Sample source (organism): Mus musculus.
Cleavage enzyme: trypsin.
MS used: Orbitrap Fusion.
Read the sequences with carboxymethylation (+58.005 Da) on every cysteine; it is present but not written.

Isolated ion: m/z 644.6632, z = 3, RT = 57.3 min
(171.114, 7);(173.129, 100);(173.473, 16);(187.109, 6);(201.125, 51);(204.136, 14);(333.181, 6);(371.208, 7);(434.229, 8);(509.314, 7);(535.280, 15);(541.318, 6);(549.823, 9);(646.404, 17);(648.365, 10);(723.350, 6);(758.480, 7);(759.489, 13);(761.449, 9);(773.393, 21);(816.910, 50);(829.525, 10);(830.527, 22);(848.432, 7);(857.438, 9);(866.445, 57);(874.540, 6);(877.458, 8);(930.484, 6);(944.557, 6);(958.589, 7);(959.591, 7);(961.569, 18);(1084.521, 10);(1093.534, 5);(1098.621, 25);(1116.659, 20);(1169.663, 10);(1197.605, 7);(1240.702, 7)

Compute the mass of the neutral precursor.
The expression (m/z − 1.00728) × 3 evaluates to 1930.968 Da.

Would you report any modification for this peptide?
No.

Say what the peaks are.
y2: 204.136
y3: 333.181
y4: 434.229
y5: 535.280
y6: 648.365
y7: 761.449
y8: 874.540
y9: 961.569
y10: 1098.621
y10++: 549.823
y11: 1169.663
y12: 1240.702
y15++: 773.393
y16++: 816.910
y17++: 866.445
b2: 201.125
y2-NH3: 187.109
y17-H2O++: 857.438
a2: 173.129

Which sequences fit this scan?
TVVSGSCAAHSLLITTEGK
Estimated confidence: 0.99
Other contenders: none found

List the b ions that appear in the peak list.
b2.

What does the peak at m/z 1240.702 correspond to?
It is y12 at m/z 1240.702: the last 12 residues (AAHSLLITTEGK), charge 1+.

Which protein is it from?
Protein RCC2 (Rcc2, Q8BK67), residues 150 to 168.

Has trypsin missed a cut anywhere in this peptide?
None present.